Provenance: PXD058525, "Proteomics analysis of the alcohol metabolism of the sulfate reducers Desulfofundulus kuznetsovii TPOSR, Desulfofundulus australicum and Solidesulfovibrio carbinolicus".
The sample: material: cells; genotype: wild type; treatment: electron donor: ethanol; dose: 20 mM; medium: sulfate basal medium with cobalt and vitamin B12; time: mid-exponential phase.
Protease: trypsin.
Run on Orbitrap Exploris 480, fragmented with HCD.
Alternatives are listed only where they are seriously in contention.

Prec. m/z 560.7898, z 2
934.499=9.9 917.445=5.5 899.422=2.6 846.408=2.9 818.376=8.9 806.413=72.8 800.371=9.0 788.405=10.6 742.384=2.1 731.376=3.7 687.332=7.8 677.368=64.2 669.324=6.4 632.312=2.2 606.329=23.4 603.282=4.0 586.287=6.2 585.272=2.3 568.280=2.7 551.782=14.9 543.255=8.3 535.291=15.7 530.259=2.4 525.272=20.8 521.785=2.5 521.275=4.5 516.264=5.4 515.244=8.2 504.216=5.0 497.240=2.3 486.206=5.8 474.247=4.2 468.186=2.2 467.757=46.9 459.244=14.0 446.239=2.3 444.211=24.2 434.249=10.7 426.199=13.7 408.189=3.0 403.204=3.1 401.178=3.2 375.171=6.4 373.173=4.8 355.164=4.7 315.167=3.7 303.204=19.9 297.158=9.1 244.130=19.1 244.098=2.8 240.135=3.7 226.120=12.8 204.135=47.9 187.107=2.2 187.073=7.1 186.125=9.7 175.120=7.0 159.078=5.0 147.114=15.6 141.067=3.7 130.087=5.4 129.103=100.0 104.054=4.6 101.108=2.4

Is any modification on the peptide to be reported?
None.

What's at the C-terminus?
It is lysine (K).

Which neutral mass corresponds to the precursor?
1119.565 Da; that is (m/z − 1.00728) times 2.

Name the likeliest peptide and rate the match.
ADKEAATMVGK (99%)

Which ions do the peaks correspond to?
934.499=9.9[y9+] 917.445=5.5[b9+] 899.422=2.6[unassigned] 846.408=2.9[unassigned] 818.376=8.9[b8+] 806.413=72.8[y8+] 800.371=9.0[b8-H2O+] 788.405=10.6[y8-H2O+] 742.384=2.1[unassigned] 731.376=3.7[unassigned] 687.332=7.8[b7+] 677.368=64.2[y7+] 669.324=6.4[b7-H2O+] 632.312=2.2[unassigned] 606.329=23.4[y6+] 603.282=4.0[unassigned] 586.287=6.2[b6+] 585.272=2.3[unassigned] 568.280=2.7[b6-H2O+] 551.782=14.9[precursor-H2O++] 543.255=8.3[unassigned] 535.291=15.7[y5+] 530.259=2.4[unassigned] 525.272=20.8[y10++] 521.785=2.5[unassigned] 521.275=4.5[unassigned] 516.264=5.4[y10-H2O++] 515.244=8.2[b5+] 504.216=5.0[unassigned] 497.240=2.3[b5-H2O+] 486.206=5.8[unassigned] 474.247=4.2[unassigned] 468.186=2.2[unassigned] 467.757=46.9[y9++] 459.244=14.0[y9-NH3++] 446.239=2.3[unassigned] 444.211=24.2[b4+] 434.249=10.7[y4+] 426.199=13.7[b4-H2O+] 408.189=3.0[unassigned] 403.204=3.1[ATMV internal] 401.178=3.2[b8-NH3++] 375.171=6.4[AATM internal] 373.173=4.8[DKE internal] 355.164=4.7[DKE-H2O internal] 315.167=3.7[b3+] 303.204=19.9[y3+] 297.158=9.1[b3-H2O+] 244.130=19.1[DK internal] 244.098=2.8[unassigned] 240.135=3.7[unassigned] 226.120=12.8[unassigned] 204.135=47.9[y2+] 187.107=2.2[y2-NH3+] 187.073=7.1[b2+] 186.125=9.7[y2-H2O+] 175.120=7.0[unassigned] 159.078=5.0[a2+] 147.114=15.6[y1+] 141.067=3.7[unassigned] 130.087=5.4[y1-NH3+] 129.103=100.0[y1-H2O+] 104.054=4.6[immonium M] 101.108=2.4[immonium K]

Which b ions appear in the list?
b2, b3, b4, b5, b6, b7, b8 and b9.